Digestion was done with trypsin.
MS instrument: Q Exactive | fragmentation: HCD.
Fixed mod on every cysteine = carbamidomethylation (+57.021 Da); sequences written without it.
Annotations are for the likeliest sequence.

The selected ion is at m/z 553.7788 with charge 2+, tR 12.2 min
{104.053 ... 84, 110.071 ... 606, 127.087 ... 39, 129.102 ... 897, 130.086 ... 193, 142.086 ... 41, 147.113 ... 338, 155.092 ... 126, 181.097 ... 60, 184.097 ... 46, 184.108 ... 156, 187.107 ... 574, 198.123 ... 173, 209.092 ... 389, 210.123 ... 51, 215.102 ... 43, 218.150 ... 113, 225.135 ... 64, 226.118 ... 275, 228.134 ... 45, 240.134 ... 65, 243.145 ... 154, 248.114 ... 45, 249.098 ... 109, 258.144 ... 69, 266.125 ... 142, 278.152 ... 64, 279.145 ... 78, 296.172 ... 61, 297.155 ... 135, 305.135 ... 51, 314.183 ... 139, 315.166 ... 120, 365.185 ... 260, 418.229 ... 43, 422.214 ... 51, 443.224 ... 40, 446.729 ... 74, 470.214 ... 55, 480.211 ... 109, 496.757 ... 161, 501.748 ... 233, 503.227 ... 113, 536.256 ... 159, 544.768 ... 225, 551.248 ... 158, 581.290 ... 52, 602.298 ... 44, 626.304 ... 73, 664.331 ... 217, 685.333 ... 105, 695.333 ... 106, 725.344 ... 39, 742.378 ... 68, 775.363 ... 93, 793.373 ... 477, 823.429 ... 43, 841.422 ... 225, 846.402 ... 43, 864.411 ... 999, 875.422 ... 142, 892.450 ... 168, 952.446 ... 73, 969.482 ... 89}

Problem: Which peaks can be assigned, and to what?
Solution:
- y1 +K, 147.113
- y2 +M, 278.152
- y3 +S, 365.185
- y4 +D, 480.211
- y5 +A, 551.248
- y6 +L, 664.331
- y7 +E, 793.373
- y8 +A, 864.411
- y9^2 +K, 496.757
- b2 +NK, 243.145
- b3 +A, 314.183
- b4 +E, 443.224
- b7 +LAD, 742.378
- y1-H2O, 129.102
- y1-NH3, 130.086
- y7-H2O, 775.363
- y8-H2O, 846.402
- b2-H2O, 225.135
- b2-NH3, 226.118
- b3-H2O, 296.172
- b3-NH3, 297.155
- b7-NH3, 725.344
- prec-H2O^2, 544.768
- Imm-M, 104.053

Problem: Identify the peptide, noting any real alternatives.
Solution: NKAELADSMK 99%

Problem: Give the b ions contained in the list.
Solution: b2, b3, b4 and b7.

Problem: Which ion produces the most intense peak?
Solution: The peak at m/z 864.411 is y8: the last 8 residues (AELADSMK), charge 1+.

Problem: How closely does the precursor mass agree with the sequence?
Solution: Error in ppm: -0.6 (calculated m/z 553.7792).

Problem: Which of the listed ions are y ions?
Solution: y1, y2, y3, y4, y5, y6, y7, y8 and y9.